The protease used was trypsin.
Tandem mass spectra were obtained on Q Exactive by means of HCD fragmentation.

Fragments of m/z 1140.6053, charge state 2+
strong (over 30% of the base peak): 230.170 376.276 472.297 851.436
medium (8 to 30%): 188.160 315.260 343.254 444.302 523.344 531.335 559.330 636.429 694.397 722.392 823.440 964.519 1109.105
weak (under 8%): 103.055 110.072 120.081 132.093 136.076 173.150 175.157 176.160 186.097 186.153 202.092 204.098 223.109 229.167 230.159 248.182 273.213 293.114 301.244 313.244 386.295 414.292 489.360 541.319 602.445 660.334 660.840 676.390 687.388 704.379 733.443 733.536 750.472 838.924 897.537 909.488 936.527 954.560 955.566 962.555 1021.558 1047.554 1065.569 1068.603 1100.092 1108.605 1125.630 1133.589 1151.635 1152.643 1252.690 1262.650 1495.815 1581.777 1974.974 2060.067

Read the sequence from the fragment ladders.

Taking the precursor at m/z 1140.6053 with its charge of 2+, we get a neutral mass of 2279.196 Da.

y ladder, read from the C-terminal end, beginning with water plus a proton (19.018):
y1 376.276: +357.258 = K(+229.16)
y2 523.344: +147.068 = F
y3 636.429: +113.085 = L/I
y4 750.472: +114.043 = N
y5 897.537: +147.065 = F
y6 954.560: +57.023 = G
y7 1068.603: +114.043 = N
Intact peptide (MH+) less the final y ion: 1211.60 = a stretch of undetermined residues

Stepping through the b ions from the N-terminus, beginning from a proton (1.007):
b1 343.254: +342.247 = L/I with the terminal +229.16
b2 472.297: +129.043 = E
b3 559.330: +87.033 = S
b4 722.392: +163.062 = Y
b5 851.436: +129.044 = E
b6 964.519: +113.083 = L/I
b7 1065.569: +101.050 = T

The complement of y 1068.603 lies 147.04 from b 1065.569: M(+15.99)

Peptide: (tmt)-LESYEITM(ox)NGFNLFK(tmt) | calculated mass: 2279.191 Da. Note that the steps do not separate L from I.

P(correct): 99%
What each peak is: {"376.28": "y1", "523.34": "y2", "636.43": "y3", "750.47": "y4", "897.54": "y5", "954.56": "y6", "1068.60": "y7", "343.25": "b1", "472.30": "b2", "559.33": "b3", "722.39": "b4", "851.44": "b5", "964.52": "b6", "1065.57": "b7", "733.44": "y4-NH3", "1151.64": "y8-CH4SO", "1252.69": "y9-CH4SO", "541.32": "b3-H2O", "704.38": "b4-H2O", "1047.55": "b7-H2O", "1262.65": "b9-CH4SO", "315.26": "a1", "444.30": "a2", "531.34": "a3", "694.40": "a4", "823.44": "a5", "936.53": "a6", "1108.61": "p-CH4SO^2+", "293.11": "internal YE", "120.08": "immonium F", "136.08": "immonium Y", "230.17": "intact tag", "1152.64": "y8-CH4SO iso1"}